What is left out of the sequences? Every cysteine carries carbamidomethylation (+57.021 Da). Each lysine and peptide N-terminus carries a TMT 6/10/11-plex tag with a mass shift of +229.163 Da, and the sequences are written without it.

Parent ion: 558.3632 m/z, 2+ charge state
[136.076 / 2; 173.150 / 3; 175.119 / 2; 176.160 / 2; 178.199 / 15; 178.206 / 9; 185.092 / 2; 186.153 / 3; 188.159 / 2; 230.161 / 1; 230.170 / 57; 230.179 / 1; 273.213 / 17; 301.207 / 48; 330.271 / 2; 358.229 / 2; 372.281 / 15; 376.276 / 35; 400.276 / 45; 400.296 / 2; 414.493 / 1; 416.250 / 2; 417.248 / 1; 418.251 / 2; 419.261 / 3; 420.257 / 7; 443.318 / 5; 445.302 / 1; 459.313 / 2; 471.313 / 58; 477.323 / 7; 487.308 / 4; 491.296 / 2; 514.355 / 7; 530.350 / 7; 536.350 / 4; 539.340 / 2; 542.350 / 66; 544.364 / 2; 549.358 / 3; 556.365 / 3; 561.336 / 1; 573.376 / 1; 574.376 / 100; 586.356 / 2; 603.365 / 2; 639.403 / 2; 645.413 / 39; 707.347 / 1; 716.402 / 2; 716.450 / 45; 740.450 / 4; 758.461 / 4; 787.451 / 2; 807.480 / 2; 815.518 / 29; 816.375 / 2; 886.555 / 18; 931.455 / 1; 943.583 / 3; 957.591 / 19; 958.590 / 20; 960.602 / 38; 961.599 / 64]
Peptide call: AVAAPTK [very strong]
Calculated monoisotopic mass: 1114.7116 Da
Precursor mass error: +0.2 ppm
Cleavages seen: 6 of 6
Protein's organism: Mus musculus
Observed mass: 1114.712 Da
Order not fixed by the main ion series: none
Fragment annotation:
intact tag: 230.17
a1: 273.21
b1: 301.21
a2: 372.28
y1: 376.28
b2: 400.28
a3: 443.32
y2-H2O: 459.31
b3: 471.31
y2: 477.32
a4: 514.36
b4: 542.35
precursor-H2O++: 549.36
y3-H2O: 556.37
y3: 574.38
b5: 639.40
y4: 645.41
y5: 716.45
b6: 740.45
y6: 815.52

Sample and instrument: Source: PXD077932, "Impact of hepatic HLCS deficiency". The sample is from Mus musculus. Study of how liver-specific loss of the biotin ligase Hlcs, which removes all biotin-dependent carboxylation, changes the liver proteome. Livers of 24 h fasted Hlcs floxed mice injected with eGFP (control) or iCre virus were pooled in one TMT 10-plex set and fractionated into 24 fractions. The sample was digested using trypsin. The measurements used Orbitrap Fusion Lumos as the mass spectrometer and HCD for fragmentation.